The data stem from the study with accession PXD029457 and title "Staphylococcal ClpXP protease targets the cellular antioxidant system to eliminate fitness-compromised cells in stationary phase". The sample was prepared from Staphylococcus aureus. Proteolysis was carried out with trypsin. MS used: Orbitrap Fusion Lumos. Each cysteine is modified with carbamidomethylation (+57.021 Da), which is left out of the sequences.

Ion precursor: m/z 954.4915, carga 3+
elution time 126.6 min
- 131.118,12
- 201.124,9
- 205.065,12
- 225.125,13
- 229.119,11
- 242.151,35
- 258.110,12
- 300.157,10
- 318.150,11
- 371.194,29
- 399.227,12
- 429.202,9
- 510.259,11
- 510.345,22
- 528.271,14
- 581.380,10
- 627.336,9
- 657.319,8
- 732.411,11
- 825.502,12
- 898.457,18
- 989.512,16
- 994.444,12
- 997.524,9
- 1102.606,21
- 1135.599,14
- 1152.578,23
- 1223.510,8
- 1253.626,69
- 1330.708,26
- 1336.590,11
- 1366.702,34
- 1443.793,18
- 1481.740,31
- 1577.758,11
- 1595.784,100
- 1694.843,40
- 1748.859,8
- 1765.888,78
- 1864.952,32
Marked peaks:
y4	510.345
y5	581.380
y7	825.502
y10	1152.578
y11	1253.626
y12	1366.702
y13	1481.740
y14	1595.784
y15	1694.843
y16	1765.888
y17	1864.952
b2	242.151
b3	371.194
b8	898.457
b9	997.524
y14-H2O	1577.758
y16-NH3	1748.859
b2-NH3	225.125
internal EV-CO	201.124
internal EV	229.119
internal QE	258.110
internal EGL	300.157
internal VEGL	399.227
internal EGLE	429.202
Call: IQEVEGLEVVAVNDLTD(-18.01)DDMLAHLLK
Reliability: long shot, 30%
Next best: IQEVEGLEVVAVNDLTDD(-18.01)DMLAHLLK (long shot, 30%); IQEVEGLEVVAVNDLTDDD(-18.01)MLAHLLK (long shot, 30%)
Observed mass: 2860.453 Da